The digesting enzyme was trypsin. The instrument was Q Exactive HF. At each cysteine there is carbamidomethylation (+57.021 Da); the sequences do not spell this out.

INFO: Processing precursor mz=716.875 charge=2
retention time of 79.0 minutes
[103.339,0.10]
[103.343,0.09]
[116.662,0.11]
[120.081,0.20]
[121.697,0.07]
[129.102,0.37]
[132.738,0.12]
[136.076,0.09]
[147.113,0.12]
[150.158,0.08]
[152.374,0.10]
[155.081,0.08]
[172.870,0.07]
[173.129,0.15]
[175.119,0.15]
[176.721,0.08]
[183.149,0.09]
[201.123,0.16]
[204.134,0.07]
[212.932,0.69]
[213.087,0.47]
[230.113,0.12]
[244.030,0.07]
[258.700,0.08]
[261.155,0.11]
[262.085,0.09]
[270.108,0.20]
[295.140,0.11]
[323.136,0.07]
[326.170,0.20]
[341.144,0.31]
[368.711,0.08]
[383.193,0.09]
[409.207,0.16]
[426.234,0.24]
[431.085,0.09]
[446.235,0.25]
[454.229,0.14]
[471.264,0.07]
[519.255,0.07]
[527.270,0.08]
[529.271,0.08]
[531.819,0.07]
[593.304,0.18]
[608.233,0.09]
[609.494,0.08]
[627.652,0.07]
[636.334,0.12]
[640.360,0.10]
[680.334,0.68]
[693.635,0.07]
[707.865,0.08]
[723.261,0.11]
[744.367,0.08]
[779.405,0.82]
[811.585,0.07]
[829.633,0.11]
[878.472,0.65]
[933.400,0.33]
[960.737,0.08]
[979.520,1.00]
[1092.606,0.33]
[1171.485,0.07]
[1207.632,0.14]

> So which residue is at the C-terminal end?
K = lysine.

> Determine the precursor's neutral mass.
The value is 1431.735 Da, the product of (m/z − 1.00728) and 2.

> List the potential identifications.
AGPDLTVVSFGGANK, probability 0.99

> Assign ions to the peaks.
y10 979.52
y8 779.41
y7 680.33
y9 878.47
int PD 213.09
y1-H2O 129.10
y11 1092.61
b4 341.14
y5 446.24
a5 426.23
int GPD 270.11
immonium F 120.08
int PDL 326.17
y6 593.30
int TV 201.12
int TV-CO 173.13
y12 1207.63
b5 454.23
y1 147.11
b7-H2O 636.33
y2 261.16
int GPDL 383.19
precursor-H2O²⁺ 707.87
int GP 155.08
b4-H2O 323.14

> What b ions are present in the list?
b4 and b5.

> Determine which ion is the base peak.
That peak, m/z 979.520, is y10: the last 10 residues (TVVSFGGANK), charge 1+.